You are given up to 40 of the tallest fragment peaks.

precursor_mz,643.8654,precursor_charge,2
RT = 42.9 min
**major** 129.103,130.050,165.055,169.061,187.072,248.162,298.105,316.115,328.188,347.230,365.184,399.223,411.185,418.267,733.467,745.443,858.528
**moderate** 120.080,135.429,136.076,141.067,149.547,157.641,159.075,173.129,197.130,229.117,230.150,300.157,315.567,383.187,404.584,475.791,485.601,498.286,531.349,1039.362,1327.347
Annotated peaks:
  248.162 y2
  347.230 y3
  418.267 y4
  531.349 y5
  745.443 y7
  858.528 y8
  187.072 b2
  316.115 b3
  129.103 y1-H2O
  230.150 y2-H2O
  169.061 b2-H2O
  298.105 b3-H2O
  411.185 b4-H2O
  159.075 a2
  229.117 LD internal
  300.157 GEL internal
  328.188 LDV internal
  399.223 DVIA internal
Best match: EGELLDVIAVTK 99%
Theoretical neutral mass: 1285.7129 Da; Precursor mass error: +2.6 ppm; Bond coverage: 8 of 11; Neutral mass: 1285.716 Da; Order taken from the database: E1-G2, D6-V7, T11-K12

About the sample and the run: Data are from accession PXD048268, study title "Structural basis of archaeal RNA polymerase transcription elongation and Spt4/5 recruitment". organism=Pyrococcus furiosus. Sample details: strain: HisOnly; material: His-tag affinity eluate from cell lysate; genotype: plasmid expressing 6xHis-tag only; treatment: pulldown bait: His-tag only (control); time: 12 hours growth; medium: half-strength SME with yeast extract, peptone, pyruvate; setting: 95 °C, anaerobic. Proteolytic enzyme: trypsin. The instrument in this experiment was Q Exactive HF.